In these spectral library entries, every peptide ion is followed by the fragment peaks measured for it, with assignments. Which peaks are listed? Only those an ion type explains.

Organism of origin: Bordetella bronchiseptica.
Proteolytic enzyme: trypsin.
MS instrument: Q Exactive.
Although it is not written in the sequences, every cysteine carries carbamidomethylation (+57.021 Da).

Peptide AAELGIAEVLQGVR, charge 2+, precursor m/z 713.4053
102.055	38	imm(E)
115.087	36	a2
143.082	96	b2
158.092	19	y1-NH3
175.119	45	y1
242.149	20	int. GIA
272.123	48	b3
371.191	17	int. AELG
442.230	24	b5
459.267	28	y4
671.414	32	y6
800.459	27	y7
871.495	100	y8
1041.604	74	y10
Estimated confidence: 0.99

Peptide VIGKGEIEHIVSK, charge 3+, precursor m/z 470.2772
102.055	14	imm(E)
110.072	63	imm(H)
129.103	100	y1-H2O
130.087	19	y1-NH3
147.113	27	y1
185.165	43	a2
213.160	7	b2
216.134	6	y2-H2O
234.145	28	y2
333.212	9	y3
446.293	6	y4
482.270	7	b9^2
712.393	6	y6
Estimated confidence: 0.99